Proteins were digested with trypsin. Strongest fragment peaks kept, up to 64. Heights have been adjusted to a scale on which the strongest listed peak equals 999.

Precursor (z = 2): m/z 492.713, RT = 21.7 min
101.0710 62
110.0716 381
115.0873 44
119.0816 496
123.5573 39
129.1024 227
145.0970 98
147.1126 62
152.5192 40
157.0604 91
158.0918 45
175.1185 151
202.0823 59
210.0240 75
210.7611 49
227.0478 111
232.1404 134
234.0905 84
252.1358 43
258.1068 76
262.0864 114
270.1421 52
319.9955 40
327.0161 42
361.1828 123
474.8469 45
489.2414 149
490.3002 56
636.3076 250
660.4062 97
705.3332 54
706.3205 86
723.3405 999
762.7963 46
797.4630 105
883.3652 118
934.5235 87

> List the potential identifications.
TC[+57.0215]SFQEGR
Match confidence: firm, 99%

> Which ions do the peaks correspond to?
m/z 101.0710: imm(Q)
m/z 158.0918: y1-NH3
m/z 175.1185: y1
m/z 232.1404: y2
m/z 234.0905: a2
m/z 258.1068: internal-QE
m/z 262.0864: b2
m/z 361.1828: y3
m/z 489.2414: y4
m/z 636.3076: y5
m/z 705.3332: y6-H2O
m/z 706.3205: y6-NH3
m/z 723.3405: y6
m/z 883.3652: y7